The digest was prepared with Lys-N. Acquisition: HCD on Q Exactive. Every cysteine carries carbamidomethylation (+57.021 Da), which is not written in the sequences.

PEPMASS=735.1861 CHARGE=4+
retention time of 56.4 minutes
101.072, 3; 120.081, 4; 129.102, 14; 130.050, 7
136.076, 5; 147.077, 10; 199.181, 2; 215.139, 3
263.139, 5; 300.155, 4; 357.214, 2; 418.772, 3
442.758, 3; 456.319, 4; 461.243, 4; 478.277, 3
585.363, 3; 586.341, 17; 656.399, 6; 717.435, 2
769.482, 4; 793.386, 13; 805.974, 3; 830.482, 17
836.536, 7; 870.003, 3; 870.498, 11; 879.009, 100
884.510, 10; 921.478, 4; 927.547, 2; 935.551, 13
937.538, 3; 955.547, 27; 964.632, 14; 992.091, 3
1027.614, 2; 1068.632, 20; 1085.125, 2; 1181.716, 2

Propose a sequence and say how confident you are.
1) KTLIEALDAIIPPERPTDKPLRLPLQ (99%)

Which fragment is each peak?
y1 147.077, y3 357.214, y7 836.536, y7++ 418.772, y8 964.632, y12++ 717.435, y14++ 830.482, y15++ 879.009, y15+++ 586.341, y16++ 935.551, y17++ 992.091, y18++ 1027.614, y19++ 1085.125, b4 456.319, b5 585.363, b6 656.399, b7 769.482, b8 884.510, b8++ 442.758, b9 955.547, b9++ 478.277, b10 1068.632, b11 1181.716, y1-NH3 130.050, y15-H2O++ 870.003, b9-H2O 937.538, a9 927.547, TL internal 215.139, ALD internal 300.155, Q immonium 101.072

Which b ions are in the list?
b4, b5, b6, b7, b8, b9, b10 and b11.